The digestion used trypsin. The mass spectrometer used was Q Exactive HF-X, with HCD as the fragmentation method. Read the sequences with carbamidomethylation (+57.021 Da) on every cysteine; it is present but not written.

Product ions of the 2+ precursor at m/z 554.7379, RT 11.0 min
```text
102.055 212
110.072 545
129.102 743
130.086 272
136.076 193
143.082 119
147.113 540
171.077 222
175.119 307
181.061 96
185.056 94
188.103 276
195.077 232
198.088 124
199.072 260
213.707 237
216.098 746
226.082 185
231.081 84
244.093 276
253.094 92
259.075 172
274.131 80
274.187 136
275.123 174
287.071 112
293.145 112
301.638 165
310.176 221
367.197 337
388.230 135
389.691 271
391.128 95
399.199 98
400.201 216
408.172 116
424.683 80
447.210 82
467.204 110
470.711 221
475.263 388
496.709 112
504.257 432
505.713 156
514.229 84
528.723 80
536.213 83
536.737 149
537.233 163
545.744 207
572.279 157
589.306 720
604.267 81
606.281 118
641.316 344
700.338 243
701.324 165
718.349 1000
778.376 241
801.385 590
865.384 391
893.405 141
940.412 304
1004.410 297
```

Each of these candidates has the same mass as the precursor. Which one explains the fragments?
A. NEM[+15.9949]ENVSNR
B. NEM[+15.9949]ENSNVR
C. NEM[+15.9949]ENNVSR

Select B (NEM[+15.9949]ENSNVR). Number of matched b and y ions: 7 for A, 9 for B and 7 for C.

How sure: firm
Ion assignments: 102.055 = imm. E, 175.119 = y1, 216.098 = a2, 226.082 = b2-H2O, 244.093 = b2, 274.187 = y2, 388.230 = y3, 391.128 = b3, 424.683 = y7-NH3++, 475.263 = y4, 572.279 = y5-NH3, 589.306 = y5, 700.338 = y6-H2O, 701.324 = y6-NH3, 718.349 = y6, 801.385 = y7-CH4SO, 865.384 = y7